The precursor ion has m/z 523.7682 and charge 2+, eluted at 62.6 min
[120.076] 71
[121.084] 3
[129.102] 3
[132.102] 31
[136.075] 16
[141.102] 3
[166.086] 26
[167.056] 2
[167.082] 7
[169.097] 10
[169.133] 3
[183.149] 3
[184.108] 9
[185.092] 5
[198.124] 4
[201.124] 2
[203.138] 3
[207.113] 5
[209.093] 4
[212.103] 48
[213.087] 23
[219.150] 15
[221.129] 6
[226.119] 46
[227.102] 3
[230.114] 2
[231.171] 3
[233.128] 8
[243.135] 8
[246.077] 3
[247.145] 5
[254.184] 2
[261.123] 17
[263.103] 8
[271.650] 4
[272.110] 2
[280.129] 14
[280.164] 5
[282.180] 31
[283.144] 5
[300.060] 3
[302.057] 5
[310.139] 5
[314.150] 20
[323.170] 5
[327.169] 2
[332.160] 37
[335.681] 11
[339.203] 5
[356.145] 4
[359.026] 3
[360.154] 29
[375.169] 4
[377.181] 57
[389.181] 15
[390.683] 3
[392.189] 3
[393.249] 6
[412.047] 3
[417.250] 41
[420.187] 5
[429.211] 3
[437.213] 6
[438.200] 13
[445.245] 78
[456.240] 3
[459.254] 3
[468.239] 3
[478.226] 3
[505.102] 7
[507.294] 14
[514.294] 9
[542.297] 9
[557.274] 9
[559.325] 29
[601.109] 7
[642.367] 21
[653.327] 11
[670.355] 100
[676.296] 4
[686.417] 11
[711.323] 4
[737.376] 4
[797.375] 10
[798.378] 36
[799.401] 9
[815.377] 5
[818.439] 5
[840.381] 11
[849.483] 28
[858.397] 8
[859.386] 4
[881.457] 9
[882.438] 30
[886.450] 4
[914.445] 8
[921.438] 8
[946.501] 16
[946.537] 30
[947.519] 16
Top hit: YPALPQPNF
P(correct): 99%
Chemical formula: C51H71N11O13; Share of listed intensity explained: 41%; Bond coverage: 7 of 8; Species: Homo sapiens
Annotation: 136.08 is Imm-Y; 166.09 is y1; 233.13 is a2; 261.12 is b2; 263.10 is y2-NH3; 280.13 is y2; 282.18 is internal PAL; 314.15 is b3-H2O; 323.17 is internal PQP; 332.16 is b3; 339.20 is internal LPQ; 360.15 is y3-NH3; 377.18 is y3; 417.25 is a4; 437.21 is internal PQPN; 445.25 is b4; 507.29 is internal PALPQ; 542.30 is b5; 653.33 is b6-NH3; 670.36 is b6; 881.46 is b8

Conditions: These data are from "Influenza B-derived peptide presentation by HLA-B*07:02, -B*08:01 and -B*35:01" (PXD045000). Sample species: Homo sapiens. Recorded for this sample: strain: C1R.B*07:02; material: B-lymphoblastoid cells; genotype: transfected with HLA-B*07:02; treatment: uninfected; extract: HLA class I peptides immunopurified with W6/32 antibody; fraction: pool 1. The samples were not digested with a protease. The mass spectrometer used for acquisition was Q Exactive.